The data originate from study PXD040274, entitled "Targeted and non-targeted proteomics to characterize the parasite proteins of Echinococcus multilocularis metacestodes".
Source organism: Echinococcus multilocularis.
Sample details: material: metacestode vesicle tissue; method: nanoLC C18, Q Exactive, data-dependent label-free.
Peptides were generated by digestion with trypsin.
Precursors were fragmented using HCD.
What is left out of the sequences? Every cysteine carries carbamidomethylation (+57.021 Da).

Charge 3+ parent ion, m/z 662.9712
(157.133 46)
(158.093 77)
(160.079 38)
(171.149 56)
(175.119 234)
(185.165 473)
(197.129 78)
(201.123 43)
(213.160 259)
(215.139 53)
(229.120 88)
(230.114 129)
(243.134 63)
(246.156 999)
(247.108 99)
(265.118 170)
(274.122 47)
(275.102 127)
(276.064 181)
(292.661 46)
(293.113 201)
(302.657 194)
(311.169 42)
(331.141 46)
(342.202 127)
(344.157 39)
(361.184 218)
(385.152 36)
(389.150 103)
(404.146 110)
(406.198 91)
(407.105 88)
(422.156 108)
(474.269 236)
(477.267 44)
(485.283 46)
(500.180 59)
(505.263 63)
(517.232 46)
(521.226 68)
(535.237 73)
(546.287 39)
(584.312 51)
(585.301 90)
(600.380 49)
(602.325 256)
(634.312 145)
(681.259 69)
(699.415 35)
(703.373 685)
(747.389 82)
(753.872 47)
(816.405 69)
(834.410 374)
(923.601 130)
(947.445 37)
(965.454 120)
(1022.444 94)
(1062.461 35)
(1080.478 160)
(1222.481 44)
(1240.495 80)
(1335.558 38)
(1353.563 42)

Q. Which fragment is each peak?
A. y(1) (175.119), y(2) (246.156), y(3) (361.184), y(4) (474.269), y(5) (602.325), y(6) (703.373), y(7) (834.410), y(8) (965.454), y(9) (1080.478), y(10) (1240.495), b(2) (213.160), b(3) (342.202), b(4) (505.263), b(5) (634.312), b(6) (747.389), b(8) (1022.444), y(1)-NH3 (158.093), y(3)-NH3 (344.157), y(4)-NH3^2 (229.120), y(5)-H2O (584.312), y(5)-NH3 (585.301), y(5)-H2O^2 (292.661), y(7)-H2O (816.405), y(8)-H2O (947.445), y(9)-H2O (1062.461), y(10)-H2O (1222.481), a(2) (185.165), a(4) (477.267), internal-EL-CO (215.139), internal-TQ (230.114), internal-EL (243.134), internal-EY-CO (265.118), internal-LC (274.122), internal-EY-H2O (275.102), internal-CD (276.064), internal-EY (293.113), internal-LCD (389.150), internal-EYE-H2O (404.146), internal-YEL (406.198), internal-CDM (407.105), internal-EYE (422.156), internal-VEYE (521.226), internal-EYEL (535.237)

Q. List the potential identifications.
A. {"IVEYELCDMMTQIDAR": "99%"}

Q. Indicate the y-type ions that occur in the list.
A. y1, y2, y3, y4, y5, y6, y7, y8, y9 and y10.

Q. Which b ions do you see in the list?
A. b2, b3, b4, b5, b6 and b8.